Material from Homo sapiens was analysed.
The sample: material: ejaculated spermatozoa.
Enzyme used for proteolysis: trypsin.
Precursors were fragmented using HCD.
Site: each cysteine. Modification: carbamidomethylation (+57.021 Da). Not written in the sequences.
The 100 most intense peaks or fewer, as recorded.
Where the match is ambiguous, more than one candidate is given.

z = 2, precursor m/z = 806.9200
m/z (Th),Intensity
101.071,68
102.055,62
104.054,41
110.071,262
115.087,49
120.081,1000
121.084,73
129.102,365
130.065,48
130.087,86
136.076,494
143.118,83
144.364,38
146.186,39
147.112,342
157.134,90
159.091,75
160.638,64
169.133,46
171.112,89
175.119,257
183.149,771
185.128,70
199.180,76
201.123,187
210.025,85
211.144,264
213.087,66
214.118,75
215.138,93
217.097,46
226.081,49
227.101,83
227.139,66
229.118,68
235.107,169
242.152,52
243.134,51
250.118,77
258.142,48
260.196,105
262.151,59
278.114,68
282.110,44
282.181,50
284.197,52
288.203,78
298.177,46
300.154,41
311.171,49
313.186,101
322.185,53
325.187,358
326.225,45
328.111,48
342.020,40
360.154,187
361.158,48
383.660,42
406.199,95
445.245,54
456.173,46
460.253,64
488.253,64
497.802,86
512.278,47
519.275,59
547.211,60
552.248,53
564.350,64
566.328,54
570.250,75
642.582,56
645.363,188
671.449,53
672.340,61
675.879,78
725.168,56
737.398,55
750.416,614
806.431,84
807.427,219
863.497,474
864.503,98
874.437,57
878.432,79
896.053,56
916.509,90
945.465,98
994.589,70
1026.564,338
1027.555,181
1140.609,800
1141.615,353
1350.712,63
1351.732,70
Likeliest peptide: FDPINYLGEYLIR (99%)
Elemental formula: C77H113N17O21 | Theoretical neutral mass: 1611.8297 Da | Precursor error: -2.6 ppm | Matched intensity: 46% | Bond coverage: 9 of 12 | From protein: EF-hand calcium-binding domain-containing protein 5 (EFCAB5, A4FU69) | Neutral mass: 1611.825 Da | Order taken from the database: F1-D2, G8-E9, Y10-L11
Explained peaks: 102.055 [Imm-E]; 120.081 [Imm-F]; 121.084 [Imm-F M+1]; 136.076 [Imm-Y]; 175.119 [y1]; 235.107 [a2]; 288.203 [y2]; 300.154 [int LGE]; 325.187 [int PIN]; 360.154 [b3]; 361.158 [b3 M+1]; 406.199 [int EYL]; 488.253 [int PINY]; 564.350 [y4]; 570.250 [b5-17]; 675.879 [y11^2]; 750.416 [y6]; 863.497 [y7]; 864.503 [y7 M+1]; 1026.564 [y8]; 1140.609 [y9]; 1141.615 [y9 M+1]